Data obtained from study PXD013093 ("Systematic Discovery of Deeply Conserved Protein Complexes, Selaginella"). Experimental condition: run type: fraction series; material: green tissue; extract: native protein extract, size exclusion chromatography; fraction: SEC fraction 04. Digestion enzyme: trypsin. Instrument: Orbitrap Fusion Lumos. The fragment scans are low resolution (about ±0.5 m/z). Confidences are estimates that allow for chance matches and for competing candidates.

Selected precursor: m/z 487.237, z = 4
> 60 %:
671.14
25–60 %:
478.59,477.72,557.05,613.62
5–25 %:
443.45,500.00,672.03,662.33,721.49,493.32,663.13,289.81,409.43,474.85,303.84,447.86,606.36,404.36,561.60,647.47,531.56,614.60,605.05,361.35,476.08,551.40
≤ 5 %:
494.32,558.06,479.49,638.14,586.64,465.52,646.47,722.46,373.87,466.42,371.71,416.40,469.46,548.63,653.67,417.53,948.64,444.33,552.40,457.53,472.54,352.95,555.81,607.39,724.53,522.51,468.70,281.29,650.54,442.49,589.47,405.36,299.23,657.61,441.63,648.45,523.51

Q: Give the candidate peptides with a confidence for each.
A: TYNNIDLNLDADHGDKK
Match confidence: 0.99

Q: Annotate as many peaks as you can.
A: 303.84 b5++, 409.43 y11+++, 443.45 y8++, 474.85 b8++, 493.32 b4, 494.32 b4 iso1, 500.00 y9++, 557.05 y10++, 606.36 b5, 607.39 b5 iso1, 613.62 y11++, 671.14 y12++, 721.49 b6, 722.46 b6 iso1, 948.64 b8

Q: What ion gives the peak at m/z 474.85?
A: What appears at m/z 474.85 is b8++, namely the first 8 residues (TYNNIDLN), charge 2+.

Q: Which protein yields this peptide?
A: Ricin B lectin domain-containing protein (SELMODRAFT_440692, D8RDR5), residues 129 to 145; the same sequence is also encoded elsewhere (other genes: 1).